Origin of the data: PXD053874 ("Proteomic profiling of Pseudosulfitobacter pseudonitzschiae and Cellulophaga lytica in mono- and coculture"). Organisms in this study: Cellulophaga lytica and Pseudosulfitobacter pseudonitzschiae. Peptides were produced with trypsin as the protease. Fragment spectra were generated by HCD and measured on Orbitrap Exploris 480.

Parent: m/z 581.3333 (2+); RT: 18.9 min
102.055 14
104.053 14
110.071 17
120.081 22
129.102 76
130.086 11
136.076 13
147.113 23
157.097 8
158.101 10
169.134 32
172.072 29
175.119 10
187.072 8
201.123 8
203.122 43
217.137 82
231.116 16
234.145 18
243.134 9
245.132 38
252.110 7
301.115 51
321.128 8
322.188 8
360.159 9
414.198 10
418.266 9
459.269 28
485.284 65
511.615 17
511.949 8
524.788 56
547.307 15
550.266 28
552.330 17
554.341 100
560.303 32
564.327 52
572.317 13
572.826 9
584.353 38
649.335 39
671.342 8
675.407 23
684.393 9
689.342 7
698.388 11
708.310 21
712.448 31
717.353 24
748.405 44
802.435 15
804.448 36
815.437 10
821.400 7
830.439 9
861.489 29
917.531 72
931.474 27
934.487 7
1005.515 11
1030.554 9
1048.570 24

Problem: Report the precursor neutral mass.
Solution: 1160.652 Da, where the mass equals 2 times (m/z − 1.00728).

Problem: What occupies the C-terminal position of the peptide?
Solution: K, lysine.

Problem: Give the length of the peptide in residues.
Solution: 10 residues long.

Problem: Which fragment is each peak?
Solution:
m/z 102.055: immonium E
m/z 104.053: immonium M
m/z 129.102: y1-H2O
m/z 130.086: y1-NH3
m/z 147.113: y1
m/z 217.137: a2
m/z 234.145: y2
m/z 245.132: b2
m/z 418.266: y4
m/z 459.269: y8 2+
m/z 524.788: y9 2+
m/z 547.307: y5
m/z 675.407: y6
m/z 804.448: y7
m/z 815.437: b7
m/z 917.531: y8
m/z 1030.554: y9-H2O
m/z 1048.570: y9

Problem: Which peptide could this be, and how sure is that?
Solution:
1. IMLEKEALSK | 99%
Apparently also in the isolation window: NGEIVVGNTMK/2 at m/z 581.30, with b2 172.072, b3 301.115, b4 414.198, y5 550.266, y6 649.335, y7 748.405, y8 861.489